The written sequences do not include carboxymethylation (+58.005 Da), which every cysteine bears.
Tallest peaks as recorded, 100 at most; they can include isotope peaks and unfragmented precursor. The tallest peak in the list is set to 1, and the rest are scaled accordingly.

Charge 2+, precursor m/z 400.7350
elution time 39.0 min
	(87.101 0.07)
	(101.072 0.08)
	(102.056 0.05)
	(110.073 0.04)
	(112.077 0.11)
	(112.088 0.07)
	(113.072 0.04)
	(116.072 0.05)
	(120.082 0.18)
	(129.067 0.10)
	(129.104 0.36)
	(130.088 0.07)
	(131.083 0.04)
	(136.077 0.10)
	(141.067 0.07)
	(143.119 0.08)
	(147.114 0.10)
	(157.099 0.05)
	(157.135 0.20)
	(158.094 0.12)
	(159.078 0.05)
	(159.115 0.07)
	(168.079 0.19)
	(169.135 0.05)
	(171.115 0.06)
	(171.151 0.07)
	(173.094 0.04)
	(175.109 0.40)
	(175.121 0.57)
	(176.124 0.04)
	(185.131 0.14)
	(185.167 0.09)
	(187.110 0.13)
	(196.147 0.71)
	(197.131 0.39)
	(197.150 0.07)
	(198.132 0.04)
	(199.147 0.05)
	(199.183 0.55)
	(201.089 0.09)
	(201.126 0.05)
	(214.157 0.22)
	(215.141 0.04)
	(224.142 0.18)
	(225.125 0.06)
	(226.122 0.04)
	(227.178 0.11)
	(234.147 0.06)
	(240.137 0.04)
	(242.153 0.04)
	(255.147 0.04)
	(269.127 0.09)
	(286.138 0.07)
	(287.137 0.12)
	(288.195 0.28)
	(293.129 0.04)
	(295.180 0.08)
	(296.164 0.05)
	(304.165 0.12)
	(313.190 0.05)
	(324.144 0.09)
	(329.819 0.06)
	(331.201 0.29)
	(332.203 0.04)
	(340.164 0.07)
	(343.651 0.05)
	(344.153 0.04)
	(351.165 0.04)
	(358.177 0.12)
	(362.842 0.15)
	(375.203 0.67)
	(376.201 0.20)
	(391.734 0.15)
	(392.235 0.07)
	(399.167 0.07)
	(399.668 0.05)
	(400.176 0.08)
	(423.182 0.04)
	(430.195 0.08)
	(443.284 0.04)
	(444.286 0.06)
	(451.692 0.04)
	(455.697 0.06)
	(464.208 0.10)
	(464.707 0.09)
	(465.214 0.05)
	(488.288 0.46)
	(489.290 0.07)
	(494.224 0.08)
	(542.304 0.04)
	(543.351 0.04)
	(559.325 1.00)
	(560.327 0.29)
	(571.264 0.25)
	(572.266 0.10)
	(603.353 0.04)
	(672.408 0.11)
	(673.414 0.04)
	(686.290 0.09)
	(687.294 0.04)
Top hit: QLALAER
Conf.: 99%
Other contenders: -
Formula: C34H61N11O11 | Intensity explained: 37% | Bonds covered: 6 of 6 | Precursor neutral mass: 799.455 Da | Residues the ladder does not order: none
Fragment ions: y1 = 175.121 | y2 = 304.165 | y3 = 375.203 | y4 = 488.288 | y5 = 559.325 | y6 = 672.408 | b2 = 242.153 | b3 = 313.190 | y1-NH3 = 158.094 | y2-NH3 = 287.137 | y3-NH3 = 358.177 | y5-NH3 = 542.304 | b2-H2O = 224.142 | b2-NH3 = 225.125 | b3-H2O = 295.180 | b3-NH3 = 296.164 | a1 = 101.072 | a2 = 214.157 | parent-H2O 2+ = 391.734 | E immonium = 102.056 | R-NH3 immonium = 112.088 | y1 iso1 = 176.124 | parent-H2O 2+ iso1 = 392.235 | y4 iso1 = 489.290 | y5 iso1 = 560.327 | y6 iso1 = 673.414

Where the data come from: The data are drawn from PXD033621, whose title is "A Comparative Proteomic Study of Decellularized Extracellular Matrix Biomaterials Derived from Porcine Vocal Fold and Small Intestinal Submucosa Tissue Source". Species sampled: Sus scrofa. Sample details: material: small intestinal submucosa; treatment: decellularized (commercial). The proteins had been digested by trypsin. Instrument = Orbitrap Fusion.